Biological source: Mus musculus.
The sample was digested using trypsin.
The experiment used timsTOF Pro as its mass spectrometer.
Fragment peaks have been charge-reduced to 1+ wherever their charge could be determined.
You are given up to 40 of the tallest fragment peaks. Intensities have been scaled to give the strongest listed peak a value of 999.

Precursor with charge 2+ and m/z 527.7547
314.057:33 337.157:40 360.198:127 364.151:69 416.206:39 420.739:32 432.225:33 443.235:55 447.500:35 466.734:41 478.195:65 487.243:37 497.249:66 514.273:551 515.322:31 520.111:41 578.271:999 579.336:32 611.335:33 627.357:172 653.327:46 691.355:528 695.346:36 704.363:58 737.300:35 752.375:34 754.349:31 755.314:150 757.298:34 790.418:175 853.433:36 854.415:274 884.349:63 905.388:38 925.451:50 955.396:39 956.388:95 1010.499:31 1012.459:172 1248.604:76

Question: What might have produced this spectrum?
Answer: EAYIAM(+15.99)GQR
ID confidence: very strong, 99%

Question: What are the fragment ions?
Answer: y5 (578.271) | y5-CH4SO (514.273) | y6 (691.355) | y7 (854.415) | y7-CH4SO (790.418) | y6-CH4SO (627.357) | y3 (360.198) | b3 (364.151) | y4-CH4SO (443.235) | y8 (925.451)

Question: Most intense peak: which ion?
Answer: mz=578.271; ion=y5; description=the last 5 residues (AMGQR), charge 1+

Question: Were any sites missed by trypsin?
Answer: None present.

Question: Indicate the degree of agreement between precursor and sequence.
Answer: Referenced to the computed m/z of 527.7529, the error is +3.3 ppm.